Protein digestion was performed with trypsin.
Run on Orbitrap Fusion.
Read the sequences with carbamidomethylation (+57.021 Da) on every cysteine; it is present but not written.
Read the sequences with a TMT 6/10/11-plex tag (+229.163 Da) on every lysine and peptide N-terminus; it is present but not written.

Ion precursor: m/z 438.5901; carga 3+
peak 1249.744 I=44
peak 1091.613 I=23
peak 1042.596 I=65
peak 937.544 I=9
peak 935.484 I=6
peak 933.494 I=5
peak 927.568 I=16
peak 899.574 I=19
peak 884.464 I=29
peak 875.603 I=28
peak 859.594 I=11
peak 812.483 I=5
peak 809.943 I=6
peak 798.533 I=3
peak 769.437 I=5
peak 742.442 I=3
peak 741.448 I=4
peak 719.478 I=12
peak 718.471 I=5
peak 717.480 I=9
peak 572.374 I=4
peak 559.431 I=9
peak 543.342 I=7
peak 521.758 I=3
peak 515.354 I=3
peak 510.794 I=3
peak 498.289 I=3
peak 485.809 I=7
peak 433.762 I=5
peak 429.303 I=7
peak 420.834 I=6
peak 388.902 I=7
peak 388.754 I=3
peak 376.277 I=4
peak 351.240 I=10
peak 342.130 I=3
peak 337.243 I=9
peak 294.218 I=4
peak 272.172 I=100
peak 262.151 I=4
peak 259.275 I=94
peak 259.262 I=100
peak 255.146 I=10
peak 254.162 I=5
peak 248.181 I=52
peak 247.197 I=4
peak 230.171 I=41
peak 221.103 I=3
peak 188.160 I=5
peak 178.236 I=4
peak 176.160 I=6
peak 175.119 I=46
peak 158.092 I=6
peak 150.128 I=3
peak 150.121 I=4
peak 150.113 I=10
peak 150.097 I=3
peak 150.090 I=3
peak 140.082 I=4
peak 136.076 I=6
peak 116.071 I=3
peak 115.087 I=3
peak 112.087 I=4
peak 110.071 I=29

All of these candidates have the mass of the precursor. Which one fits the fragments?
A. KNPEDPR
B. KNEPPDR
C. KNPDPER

Answer: A

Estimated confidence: high
Fragment matches: 112.09 = imm(R-NH3), 158.09 = y(1)-NH3, 175.12 = y(1), 230.17 = cleaved tag, 254.16 = y(2)-H2O, 255.15 = y(2)-NH3, 272.17 = y(2), 294.22 = b(1)++, 342.13 = internal-PED, 351.24 = b(2)++, 559.43 = a(1), 899.57 = a(4), 927.57 = b(4), 1042.60 = b(5)